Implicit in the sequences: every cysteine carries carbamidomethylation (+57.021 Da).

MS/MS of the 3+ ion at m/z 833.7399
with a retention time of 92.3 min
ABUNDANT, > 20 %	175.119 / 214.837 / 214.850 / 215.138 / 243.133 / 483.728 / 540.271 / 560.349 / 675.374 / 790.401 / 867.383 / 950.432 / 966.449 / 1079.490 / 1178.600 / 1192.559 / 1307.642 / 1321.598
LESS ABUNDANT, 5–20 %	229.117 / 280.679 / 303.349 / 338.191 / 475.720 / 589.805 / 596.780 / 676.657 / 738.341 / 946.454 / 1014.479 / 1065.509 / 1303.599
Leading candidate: IETQHEEVLVEIECDDGTVKR
Probability correct: 0.99
Modified residues: only the fixed ones
Precursor error: +0.8 ppm
Explained intensity: 76%
Backbone bonds with an ion: 13 of 20
Neutral mass: 2498.198 Da
Order not shown by the fragments: I1-E2, T3-Q4, H5-E6, I12-E13, G17-K20
Peak assignments: 175.119 y1, 560.349 y5, 280.679 y5^2, 675.374 y6, 338.191 y6^2, 790.401 y7, 950.432 y8, 475.720 y8^2, 1192.559 y10, 596.780 y10^2, 1321.598 y11, 1014.479 y17^2, 243.133 b2, 738.341 b6, 867.383 b7, 966.449 b8, 483.728 b8^2, 540.271 b9^2, 1178.600 b10, 589.805 b10^2, 1307.642 b11, 1303.599 y11-H2O, 215.138 a2, 229.117 internal-EV

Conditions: The origin of the sample is Nautilia sp. PV-1. Sample conditions: strain: PV-1; material: cells; genome: NZ_CP026530. Proteins were cut into peptides with trypsin. Instrument used: Q Exactive HF.